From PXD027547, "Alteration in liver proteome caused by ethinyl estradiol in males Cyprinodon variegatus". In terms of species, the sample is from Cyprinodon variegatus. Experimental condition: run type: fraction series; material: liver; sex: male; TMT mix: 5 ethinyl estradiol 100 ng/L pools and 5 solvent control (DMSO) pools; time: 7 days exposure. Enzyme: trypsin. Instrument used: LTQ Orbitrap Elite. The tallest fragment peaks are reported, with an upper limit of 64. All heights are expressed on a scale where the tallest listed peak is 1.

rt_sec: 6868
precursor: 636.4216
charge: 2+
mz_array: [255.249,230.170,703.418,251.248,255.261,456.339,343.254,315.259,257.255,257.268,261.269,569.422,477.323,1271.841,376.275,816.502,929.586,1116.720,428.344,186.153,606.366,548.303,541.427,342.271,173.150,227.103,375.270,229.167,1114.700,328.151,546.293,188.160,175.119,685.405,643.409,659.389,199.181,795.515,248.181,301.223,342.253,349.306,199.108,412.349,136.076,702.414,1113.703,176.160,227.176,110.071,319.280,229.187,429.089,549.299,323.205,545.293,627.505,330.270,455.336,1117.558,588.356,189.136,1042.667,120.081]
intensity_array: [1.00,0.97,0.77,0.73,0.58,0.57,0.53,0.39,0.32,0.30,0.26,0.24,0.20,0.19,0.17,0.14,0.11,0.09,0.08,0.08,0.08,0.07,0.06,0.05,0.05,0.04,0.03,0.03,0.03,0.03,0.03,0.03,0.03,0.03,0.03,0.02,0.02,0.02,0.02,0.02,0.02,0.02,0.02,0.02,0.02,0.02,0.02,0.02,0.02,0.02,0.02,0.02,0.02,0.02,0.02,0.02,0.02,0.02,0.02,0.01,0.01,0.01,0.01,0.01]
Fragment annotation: 230.170 is intact tag | 315.259 is a1 | 328.151 is int PET | 343.254 is b1 | 376.275 is y1 | 428.344 is a2 | 456.339 is b2 | 477.323 is y2 | 541.427 is a3 | 569.422 is b3 | 588.356 is y3-18 | 606.366 is y3 | 685.405 is y4-18 | 703.418 is y4 | 795.515 is b5 | 816.502 is y5 | 929.586 is y6 | 1271.841 is precursor
Assignment: (tmt)-ILLPETK(tmt) - very likely
Elemental formula: C54[13C]8H108N10[15N]2O15
Calculated monoisotopic mass: 1270.8266 Da
Backbone bonds with an ion: 6 of 6
Order not fixed by the main ion series: none